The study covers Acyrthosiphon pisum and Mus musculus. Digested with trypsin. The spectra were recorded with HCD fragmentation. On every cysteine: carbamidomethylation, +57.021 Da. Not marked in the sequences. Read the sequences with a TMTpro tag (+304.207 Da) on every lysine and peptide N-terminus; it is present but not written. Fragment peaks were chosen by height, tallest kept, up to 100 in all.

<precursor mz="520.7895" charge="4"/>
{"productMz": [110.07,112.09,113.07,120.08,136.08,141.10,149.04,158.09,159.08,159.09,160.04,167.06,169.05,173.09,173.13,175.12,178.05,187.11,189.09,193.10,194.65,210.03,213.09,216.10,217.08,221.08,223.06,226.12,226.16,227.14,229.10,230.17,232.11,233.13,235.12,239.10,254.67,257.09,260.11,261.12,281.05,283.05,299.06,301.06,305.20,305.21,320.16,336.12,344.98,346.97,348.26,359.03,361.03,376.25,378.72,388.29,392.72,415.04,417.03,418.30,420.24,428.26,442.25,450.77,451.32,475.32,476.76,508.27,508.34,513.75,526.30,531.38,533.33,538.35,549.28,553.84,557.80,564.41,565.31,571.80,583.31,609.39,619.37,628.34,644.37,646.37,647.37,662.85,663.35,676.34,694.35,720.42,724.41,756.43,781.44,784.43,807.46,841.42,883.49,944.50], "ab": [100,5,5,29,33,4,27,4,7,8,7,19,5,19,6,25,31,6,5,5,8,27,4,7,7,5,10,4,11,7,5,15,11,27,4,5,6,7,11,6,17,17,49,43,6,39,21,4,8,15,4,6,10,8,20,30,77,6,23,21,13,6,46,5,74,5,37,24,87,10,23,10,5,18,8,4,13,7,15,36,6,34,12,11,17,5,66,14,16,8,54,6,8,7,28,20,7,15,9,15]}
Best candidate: DLNHVCVISETGK
Conf.: 0.99
Other candidates: none in contention
PTMs: only the fixed ones
Molecular formula: C77[13C]14H152N20[15N]4O28S
Monoisotopic mass: 2079.1280 Da
Precursor mass error: +0.4 ppm
Intensity explained: 40%
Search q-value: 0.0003
Species: Mus musculus
Identified fragments:
  110.07 H immonium
  226.16 y1²⁺
  254.67 y2²⁺
  305.20 y3²⁺
  305.21 intact tag
  392.72 b4²⁺
  420.24 b1
  442.25 b5²⁺
  451.32 y1
  508.34 y2
  513.75 b6-NH3²⁺
  533.33 b2
  571.80 b7²⁺
  609.39 y3
  619.37 a3
  628.34 b8²⁺
  647.37 b3
  662.85 b9-H2O²⁺
  663.35 b9-H2O²⁺+i
  720.42 y4-H2O
  756.43 a4
  784.43 b4
  807.46 y5-H2O
  883.49 b5